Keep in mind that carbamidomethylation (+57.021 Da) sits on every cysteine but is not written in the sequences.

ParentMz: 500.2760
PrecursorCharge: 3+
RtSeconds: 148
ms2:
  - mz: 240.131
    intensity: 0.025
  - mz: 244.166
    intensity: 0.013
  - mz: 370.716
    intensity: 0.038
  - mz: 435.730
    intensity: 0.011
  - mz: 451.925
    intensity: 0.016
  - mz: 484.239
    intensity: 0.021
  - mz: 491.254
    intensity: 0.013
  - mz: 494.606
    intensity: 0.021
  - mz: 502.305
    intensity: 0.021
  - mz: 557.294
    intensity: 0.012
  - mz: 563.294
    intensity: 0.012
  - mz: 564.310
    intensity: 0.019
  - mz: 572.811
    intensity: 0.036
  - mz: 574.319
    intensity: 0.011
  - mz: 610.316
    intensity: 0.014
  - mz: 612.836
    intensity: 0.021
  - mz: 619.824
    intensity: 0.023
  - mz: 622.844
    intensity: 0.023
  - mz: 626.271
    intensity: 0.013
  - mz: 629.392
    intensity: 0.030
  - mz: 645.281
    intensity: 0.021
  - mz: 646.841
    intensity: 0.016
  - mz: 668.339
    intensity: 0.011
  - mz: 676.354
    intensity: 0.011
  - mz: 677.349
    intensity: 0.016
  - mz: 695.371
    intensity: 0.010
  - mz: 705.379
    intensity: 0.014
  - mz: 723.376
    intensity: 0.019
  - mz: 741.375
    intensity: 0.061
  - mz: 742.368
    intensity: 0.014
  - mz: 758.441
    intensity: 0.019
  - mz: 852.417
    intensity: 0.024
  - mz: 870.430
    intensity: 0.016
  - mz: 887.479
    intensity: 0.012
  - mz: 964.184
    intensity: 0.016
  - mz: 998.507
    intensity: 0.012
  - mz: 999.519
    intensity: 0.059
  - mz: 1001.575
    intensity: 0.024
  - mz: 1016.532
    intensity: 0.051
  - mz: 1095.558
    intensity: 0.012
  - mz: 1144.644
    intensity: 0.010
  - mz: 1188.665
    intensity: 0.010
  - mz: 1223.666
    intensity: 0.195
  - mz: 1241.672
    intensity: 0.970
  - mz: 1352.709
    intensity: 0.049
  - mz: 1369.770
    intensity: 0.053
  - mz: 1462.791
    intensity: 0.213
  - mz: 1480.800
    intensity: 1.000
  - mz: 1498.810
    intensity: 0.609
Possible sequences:
1) EKPKEEEKEKPK, probability 0.99
PTMs: none | Theoretical neutral mass: 1497.8039 Da | Error: +1.5 ppm | Explained intensity: 62% | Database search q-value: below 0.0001 | Protein's organism: Mus musculus | Order not fixed by the main ion series: E9-K10
Fragment ions:
1241.67 → y10
1498.81 → parent
1223.67 → y10-H2O
741.38 → b6
999.52 → y8-NH3
1369.77 → y11
1016.53 → y8
1352.71 → b11
370.72 → y6-H2O^2
572.81 → y9^2
629.39 → y5
240.13 → b2-H2O
852.42 → b7-H2O
619.82 → b10-NH3^2
612.84 → y10-NH3^2
484.24 → internal PKEE
494.61 → parent-NH3^3
564.31 → y9-NH3^2
723.38 → b6-H2O
758.44 → y6
870.43 → b7
244.17 → y2
491.25 → b8-NH3^2
998.51 → b8
887.48 → y7
668.34 → b11-NH3^2
435.73 → y7-NH3^2

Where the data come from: Material from Mus musculus was analysed. Digest: trypsin. The experiment used timsTOF Pro as its mass spectrometer.